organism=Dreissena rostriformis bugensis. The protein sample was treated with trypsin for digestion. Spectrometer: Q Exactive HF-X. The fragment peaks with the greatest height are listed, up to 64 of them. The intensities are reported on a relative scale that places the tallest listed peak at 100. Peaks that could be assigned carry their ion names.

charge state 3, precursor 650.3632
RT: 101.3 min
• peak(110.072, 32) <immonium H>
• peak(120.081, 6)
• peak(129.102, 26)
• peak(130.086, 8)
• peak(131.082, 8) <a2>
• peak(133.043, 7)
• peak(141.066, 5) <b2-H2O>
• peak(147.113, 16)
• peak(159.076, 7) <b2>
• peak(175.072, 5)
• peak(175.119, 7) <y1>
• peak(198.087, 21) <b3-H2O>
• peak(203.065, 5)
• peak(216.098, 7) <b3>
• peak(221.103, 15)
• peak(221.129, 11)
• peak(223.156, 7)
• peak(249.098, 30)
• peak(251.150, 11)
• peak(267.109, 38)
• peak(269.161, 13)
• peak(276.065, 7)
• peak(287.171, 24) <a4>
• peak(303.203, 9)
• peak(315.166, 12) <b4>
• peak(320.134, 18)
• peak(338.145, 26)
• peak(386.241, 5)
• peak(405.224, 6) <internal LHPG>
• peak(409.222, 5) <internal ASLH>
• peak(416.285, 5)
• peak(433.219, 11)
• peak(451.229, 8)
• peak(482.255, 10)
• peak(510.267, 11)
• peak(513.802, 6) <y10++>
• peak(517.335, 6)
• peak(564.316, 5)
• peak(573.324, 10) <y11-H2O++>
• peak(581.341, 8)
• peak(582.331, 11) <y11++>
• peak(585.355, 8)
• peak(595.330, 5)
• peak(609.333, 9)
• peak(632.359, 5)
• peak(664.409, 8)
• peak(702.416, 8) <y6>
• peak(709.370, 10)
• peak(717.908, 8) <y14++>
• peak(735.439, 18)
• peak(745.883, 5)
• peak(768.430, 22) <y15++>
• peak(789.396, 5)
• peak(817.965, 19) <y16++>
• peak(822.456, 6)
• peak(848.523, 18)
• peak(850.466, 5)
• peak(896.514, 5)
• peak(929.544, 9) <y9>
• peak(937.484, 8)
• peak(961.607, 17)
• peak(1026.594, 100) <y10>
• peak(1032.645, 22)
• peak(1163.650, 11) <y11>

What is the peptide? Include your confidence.
#1 GTGVVTASLHPGAVATELLR | secure, 99%
Apparently also in the isolation window: EHALLAFTLGVK/2 at m/z 649.88, with y1 147.113, b2 267.109, y3 303.203, b3 338.145, y4 416.285, b4 451.229, y5 517.335, b5 564.316, y7 735.439, y8 848.523, y9 961.607, y10 1032.645